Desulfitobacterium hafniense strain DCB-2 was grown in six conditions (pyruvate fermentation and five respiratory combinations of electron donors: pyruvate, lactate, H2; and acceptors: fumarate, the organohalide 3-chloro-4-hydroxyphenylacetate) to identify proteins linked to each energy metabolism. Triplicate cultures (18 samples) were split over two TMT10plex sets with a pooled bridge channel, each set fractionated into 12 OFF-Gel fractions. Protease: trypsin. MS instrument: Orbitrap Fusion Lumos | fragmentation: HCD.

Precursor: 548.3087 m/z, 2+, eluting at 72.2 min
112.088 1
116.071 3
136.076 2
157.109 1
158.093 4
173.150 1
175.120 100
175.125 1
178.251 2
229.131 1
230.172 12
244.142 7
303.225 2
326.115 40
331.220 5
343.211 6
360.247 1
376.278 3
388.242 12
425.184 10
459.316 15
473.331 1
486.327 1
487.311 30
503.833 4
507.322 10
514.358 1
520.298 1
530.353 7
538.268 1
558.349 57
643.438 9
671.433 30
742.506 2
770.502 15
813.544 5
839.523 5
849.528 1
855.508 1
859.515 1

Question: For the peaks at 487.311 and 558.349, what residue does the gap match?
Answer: The residue mass of alanine (A) is 71.037, which matches the gap of 71.038.

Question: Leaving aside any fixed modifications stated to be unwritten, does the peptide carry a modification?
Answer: Yes (a TMT 6/10/11-plex tag on the N-terminus and trioxidation on C7).

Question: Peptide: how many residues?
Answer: A total of 8 residues.

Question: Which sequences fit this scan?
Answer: {"[+229.1629]-TGVAIVC[+47.9847]R": 0.90}

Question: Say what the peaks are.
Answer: 112.088 imm. R-NH3 | 157.109 y(1)-H2O | 158.093 y(1)-NH3 | 175.120 y(1) | 230.172 whole tag | 303.225 a(1) | 326.115 y(2) | 331.220 b(1) | 360.247 a(2) | 388.242 b(2) | 425.184 y(3) | 459.316 a(3) | 487.311 b(3) | 530.353 a(4) | 538.268 y(4) | 558.349 b(4) | 643.438 a(5) | 671.433 b(5) | 742.506 a(6) | 770.502 b(6)

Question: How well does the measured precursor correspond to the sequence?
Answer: Theoretical m/z 548.3051; mass error +6.5 ppm.

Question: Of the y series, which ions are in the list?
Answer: y1, y2, y3 and y4.

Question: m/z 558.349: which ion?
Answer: It is b(4) at m/z 558.349: the first 4 residues (TGVA), charge 1+.